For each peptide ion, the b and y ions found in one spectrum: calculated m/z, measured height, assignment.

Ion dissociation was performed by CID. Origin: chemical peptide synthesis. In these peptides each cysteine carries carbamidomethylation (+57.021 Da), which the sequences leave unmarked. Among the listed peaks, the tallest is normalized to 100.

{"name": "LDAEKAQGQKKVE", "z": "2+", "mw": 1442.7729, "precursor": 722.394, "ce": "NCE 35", "ms2": {"247.129": [1, "y2"], "300.155": [2, "b3"], "375.224": [7, "y3"], "408.732": [7, "y7^2"], "429.198": [7, "b4"], "503.319": [3, "y4"], "508.298": [4, "y9^2"], "557.293": [3, "b5"], "572.820": [4, "y10^2"], "599.333": [47, "b11^2"], "608.338": [76, "y11^2"], "628.330": [7, "b6"], "631.377": [3, "y5"], "648.867": [100, "b12^2"], "665.852": [12, "y12^2"], "688.399": [8, "y6"], "756.389": [6, "b7"], "813.410": [2, "b8"], "816.457": [1, "y7"], "887.495": [14, "y8"], "941.469": [7, "b9"], "1015.589": [9, "y9"], "1069.564": [13, "b10"], "1144.632": [1, "y10"], "1197.659": [2, "b11"], "1215.669": [1, "y11"]}}

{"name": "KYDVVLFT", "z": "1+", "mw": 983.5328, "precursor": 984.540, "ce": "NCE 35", "ms2": {"407.193": [3, "b3"], "506.261": [6, "b4"], "605.329": [20, "b5"], "718.413": [41, "b6"], "865.482": [100, "b7"]}}

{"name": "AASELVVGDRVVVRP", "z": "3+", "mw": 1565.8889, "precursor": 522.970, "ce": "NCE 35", "ms2": {"235.658": [1, "y4^2"], "359.156": [2, "b4"], "363.243": [2, "y6^2"], "371.240": [6, "y3"], "420.756": [7, "y7^2"], "449.267": [29, "y8^2"], "470.309": [100, "y4"], "472.240": [7, "b5"], "498.801": [30, "y9^2"], "499.767": [18, "b10^2"], "548.335": [44, "y10^2"], "549.301": [23, "b11^2"], "569.377": [4, "y5"], "571.309": [5, "b6"], "598.835": [8, "b12^2"], "604.877": [30, "y11^2"], "669.399": [11, "y12^2"], "670.377": [7, "b7"], "712.915": [85, "y13^2"], "726.420": [3, "b14^2"], "727.398": [3, "b8"], "748.433": [3, "y14^2"], "998.527": [3, "b10"]}}

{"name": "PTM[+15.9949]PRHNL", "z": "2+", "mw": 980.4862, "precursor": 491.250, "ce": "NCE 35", "ms2": {"199.108": [16, "b2"], "246.145": [8, "y2"], "346.143": [21, "b3"], "368.682": [13, "b6^2"], "383.204": [10, "y3"], "392.200": [61, "y6^2"], "425.703": [48, "b7^2"], "443.196": [62, "b4"], "539.305": [2, "y4"], "599.297": [7, "b5"], "636.358": [100, "y5"], "736.356": [16, "b6"], "783.393": [46, "y6"], "884.441": [13, "y7"]}}